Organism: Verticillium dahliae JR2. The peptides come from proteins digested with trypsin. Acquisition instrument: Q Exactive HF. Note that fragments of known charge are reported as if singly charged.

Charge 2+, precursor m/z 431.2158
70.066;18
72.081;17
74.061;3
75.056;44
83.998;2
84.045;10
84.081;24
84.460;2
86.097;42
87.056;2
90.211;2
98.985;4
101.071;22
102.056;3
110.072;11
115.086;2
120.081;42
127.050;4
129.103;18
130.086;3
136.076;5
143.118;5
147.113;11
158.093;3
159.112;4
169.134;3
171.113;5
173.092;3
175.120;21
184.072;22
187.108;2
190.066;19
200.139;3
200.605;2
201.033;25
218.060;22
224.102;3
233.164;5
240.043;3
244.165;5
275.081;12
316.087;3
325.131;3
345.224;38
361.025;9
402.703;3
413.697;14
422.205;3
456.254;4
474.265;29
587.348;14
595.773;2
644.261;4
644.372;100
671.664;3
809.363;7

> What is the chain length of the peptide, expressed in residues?
It has 8 residues.

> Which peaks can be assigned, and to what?
175.120 -> y1 +R, 345.224 -> y3 +GL, 474.265 -> y4 +E, 587.348 -> y5 +L, 644.372 -> y6 +G, 402.703 -> y7²⁺ +C(+57.02), 218.060 -> b2 +GC(+57.02), 275.081 -> b3 +G, 158.093 -> y1-NH3, 456.254 -> y4-H2O, 190.066 -> a2, 422.205 -> precursor-H2O²⁺, 143.118 -> int. GL-CO, 171.113 -> int. GL, 84.045 -> Imm-E-H2O, 86.097 -> Imm-L/I, 102.056 -> Imm-E

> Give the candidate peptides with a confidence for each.
GC(+57.02)GLEGLR
Est. probability: 99%
Also possible: none

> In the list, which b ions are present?
b2 and b3.